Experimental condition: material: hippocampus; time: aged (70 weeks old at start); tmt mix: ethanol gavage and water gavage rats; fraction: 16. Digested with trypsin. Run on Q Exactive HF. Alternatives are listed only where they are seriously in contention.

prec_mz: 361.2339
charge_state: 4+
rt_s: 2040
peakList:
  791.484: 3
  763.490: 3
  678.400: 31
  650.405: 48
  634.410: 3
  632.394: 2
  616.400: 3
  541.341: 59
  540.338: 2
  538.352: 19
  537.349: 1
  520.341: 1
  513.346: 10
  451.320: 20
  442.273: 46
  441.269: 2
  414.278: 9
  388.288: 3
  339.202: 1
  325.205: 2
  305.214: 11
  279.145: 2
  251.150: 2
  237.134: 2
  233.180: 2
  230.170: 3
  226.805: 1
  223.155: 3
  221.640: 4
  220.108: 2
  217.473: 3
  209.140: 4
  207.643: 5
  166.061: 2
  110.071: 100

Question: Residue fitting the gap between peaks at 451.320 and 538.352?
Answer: The observed gap, 87.032, agrees with the residue mass of serine (S), 87.032.

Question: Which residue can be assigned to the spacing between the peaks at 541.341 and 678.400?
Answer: The gap equals 137.059 and corresponds to histidine (H), which has a residue mass of 137.059.

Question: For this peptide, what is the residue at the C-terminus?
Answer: K = lysine.

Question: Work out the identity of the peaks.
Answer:
* 451.32 = y1 +K[TMTpro]
* 538.35 = y2 +S
* 442.27 = b1 +[TMTpro]-H
* 221.64 = b1²⁺
* 541.34 = b2 +V
* 678.40 = b3 +H
* 226.81 = b3³⁺
* 791.48 = b4 +L
* 520.34 = y2-H2O
* 634.41 = y3-NH3
* 414.28 = a1
* 513.35 = a2
* 650.41 = a3
* 763.49 = a4
* 209.14 = int. VH-CO
* 223.16 = int. HL-CO
* 237.13 = int. VH
* 251.15 = int. HL
* 110.07 = imm(H)
* 305.21 = cleaved tag

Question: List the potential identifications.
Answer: [TMTpro]-HVHLLSK[TMTpro]
Reliability: 99%
Could also be: none

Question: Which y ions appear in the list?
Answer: y1 and y2.

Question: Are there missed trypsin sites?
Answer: No missed sites.

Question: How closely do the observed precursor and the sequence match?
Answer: That is an error of +0.2 ppm, since the calculated m/z is 361.2338.